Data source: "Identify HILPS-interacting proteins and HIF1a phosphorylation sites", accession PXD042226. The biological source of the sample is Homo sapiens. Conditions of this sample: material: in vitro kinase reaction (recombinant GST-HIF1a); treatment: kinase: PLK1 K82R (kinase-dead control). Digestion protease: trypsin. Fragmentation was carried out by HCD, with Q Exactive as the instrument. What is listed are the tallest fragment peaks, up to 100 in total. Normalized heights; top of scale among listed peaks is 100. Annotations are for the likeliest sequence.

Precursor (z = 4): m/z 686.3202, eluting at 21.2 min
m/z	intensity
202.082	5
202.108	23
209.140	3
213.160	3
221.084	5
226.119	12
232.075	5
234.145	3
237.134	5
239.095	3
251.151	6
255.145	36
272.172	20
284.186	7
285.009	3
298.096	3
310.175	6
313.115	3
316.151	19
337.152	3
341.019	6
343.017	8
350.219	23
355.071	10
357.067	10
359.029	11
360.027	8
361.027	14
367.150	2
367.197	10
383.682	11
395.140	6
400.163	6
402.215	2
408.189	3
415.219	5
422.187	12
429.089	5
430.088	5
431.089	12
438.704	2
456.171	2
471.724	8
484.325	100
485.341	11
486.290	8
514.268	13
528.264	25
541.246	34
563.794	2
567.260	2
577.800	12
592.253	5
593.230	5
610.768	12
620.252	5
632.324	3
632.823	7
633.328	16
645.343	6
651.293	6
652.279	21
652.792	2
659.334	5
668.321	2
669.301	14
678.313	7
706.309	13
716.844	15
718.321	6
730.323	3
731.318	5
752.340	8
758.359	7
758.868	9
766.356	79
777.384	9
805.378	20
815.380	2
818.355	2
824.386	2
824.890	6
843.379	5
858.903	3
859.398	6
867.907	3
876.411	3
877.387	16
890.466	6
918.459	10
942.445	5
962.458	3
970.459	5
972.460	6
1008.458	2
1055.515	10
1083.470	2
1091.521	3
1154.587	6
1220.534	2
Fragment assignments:
310.175	y_2 +YK
367.197	y_3 +G
541.246	y_4 +C(+71.04)
669.301	y_5 +Q
766.356	y_6 +P
383.682	y_6^2+
1008.458	y_8 +NQ
213.160	b_2 +VL
350.219	b_3 +H
668.321	b_6 +C(+57.02)TG
805.378	b_7 +H
918.459	b_8 +I
1055.515	b_9 +H
528.264	b_9^2+
1154.587	b_10 +V
577.800	b_10^2+
659.334	b_11^2+ +Y
716.844	b_12^2+ +D
824.386	b_14^2+ +TN
867.907	b_15^2+ +S
652.279	y_5-NH3
877.387	y_7-NH3
758.359	b_13-H2O^2+
815.380	b_14-H2O^2+
858.903	b_15-H2O^2+
859.398	b_15-NH3^2+
777.384	a_7
890.466	a_8
395.140	internal C(+71.04)GY
400.163	internal PQC(+71.04)
620.252	internal PQC(+71.04)GY
758.868	b_13-H2O^2+ isotope
Best hit: VLHC(+57.02)TGHIHVYDTNSNQPQC(+71.04)GYK
Match confidence: 90%
Modified residues: carbamidomethylation on C4 and propionamide on C20 | Theoretical neutral mass: 2741.2439 Da | Matched intensity: 41% | Backbone bonds with an ion: 16 of 22 | Protein match: Hypoxia-inducible factor 1-alpha (HIF1A, Q16665) | Precursor neutral mass: 2741.252 Da